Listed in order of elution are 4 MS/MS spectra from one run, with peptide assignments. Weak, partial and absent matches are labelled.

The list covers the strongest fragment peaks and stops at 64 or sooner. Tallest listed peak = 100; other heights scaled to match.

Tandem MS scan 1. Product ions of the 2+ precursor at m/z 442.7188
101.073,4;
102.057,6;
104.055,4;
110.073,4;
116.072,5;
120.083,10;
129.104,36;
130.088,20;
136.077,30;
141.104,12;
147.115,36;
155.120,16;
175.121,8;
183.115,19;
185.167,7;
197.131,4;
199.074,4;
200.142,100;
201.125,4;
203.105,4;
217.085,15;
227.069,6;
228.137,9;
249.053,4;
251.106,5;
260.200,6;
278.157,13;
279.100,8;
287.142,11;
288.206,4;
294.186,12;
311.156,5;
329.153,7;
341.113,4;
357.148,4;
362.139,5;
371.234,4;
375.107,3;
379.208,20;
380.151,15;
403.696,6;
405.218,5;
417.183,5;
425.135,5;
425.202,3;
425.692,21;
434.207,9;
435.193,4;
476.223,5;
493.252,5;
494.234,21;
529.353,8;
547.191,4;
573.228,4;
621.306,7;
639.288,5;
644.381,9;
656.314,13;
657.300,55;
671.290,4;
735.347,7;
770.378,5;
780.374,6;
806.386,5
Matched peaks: none made
ID: no peptide assigned

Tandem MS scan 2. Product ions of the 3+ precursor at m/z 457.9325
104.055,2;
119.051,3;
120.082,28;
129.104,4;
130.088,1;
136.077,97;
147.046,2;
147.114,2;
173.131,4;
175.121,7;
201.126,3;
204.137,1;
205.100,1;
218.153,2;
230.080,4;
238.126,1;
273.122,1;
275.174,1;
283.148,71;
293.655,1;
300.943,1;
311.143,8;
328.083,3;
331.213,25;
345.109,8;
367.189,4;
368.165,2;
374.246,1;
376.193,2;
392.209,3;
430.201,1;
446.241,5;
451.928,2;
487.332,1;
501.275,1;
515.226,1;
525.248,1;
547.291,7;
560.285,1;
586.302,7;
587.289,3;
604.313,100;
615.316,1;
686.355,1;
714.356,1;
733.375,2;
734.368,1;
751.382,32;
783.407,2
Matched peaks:
* 147.114 = y_1
* 204.137 = y_2
* 275.174 = y_3
* 374.246 = y_4
* 487.332 = y_5
* 273.122 = b_3
* 129.104 = y_1-H2O
* 130.088 = y_1-NH3
* 451.928 = p-H2O^3
ID: QSGERDIVIVAGK
Probability correct: 80%

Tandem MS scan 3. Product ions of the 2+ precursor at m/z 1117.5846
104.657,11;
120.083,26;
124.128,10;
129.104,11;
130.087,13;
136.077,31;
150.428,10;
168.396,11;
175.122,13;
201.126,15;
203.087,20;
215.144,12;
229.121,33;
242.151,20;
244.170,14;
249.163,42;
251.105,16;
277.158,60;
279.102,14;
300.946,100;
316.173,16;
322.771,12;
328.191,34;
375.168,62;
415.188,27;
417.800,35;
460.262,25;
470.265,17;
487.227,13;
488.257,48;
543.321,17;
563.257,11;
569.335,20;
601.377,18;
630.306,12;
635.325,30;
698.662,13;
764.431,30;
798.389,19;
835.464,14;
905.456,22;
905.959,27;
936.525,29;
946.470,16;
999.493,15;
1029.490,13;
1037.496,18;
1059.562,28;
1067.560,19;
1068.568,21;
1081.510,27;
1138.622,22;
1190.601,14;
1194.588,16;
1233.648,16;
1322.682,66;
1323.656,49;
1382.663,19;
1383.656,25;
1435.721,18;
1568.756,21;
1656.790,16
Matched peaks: none made
ID: no reliable match

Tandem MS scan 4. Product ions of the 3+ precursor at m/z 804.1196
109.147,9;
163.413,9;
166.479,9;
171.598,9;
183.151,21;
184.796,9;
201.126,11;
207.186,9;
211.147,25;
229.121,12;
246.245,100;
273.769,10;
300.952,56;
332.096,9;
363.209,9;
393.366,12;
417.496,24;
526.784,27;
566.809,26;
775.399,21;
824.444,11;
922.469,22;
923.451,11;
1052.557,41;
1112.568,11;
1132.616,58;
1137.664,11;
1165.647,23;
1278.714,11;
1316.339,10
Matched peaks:
* 775.399 = y_7
* 922.469 = y_8
* 1132.616 = y_10
* 566.809 = y_10^2
* 824.444 = b_7
* 1052.557 = b_9
* 526.784 = b_9^2
* 1165.647 = b_10
* 1278.714 = b_11
ID: IAFNHQIIDILPIFSALNENK
Probability correct: 90%
Calculated mass: 2409.3056 Da
Intensity explained: 38%

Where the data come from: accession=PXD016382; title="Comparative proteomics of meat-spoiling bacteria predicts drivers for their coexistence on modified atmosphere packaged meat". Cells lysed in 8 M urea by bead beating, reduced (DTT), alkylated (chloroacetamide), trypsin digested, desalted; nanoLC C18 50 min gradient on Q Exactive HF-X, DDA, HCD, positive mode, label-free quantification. Sample conditions: material: bacterial cells; medium: meat simulation medium; time: exponential growth phase. Digestion enzyme: trypsin. Run on Q Exactive HF-X, fragmented with HCD.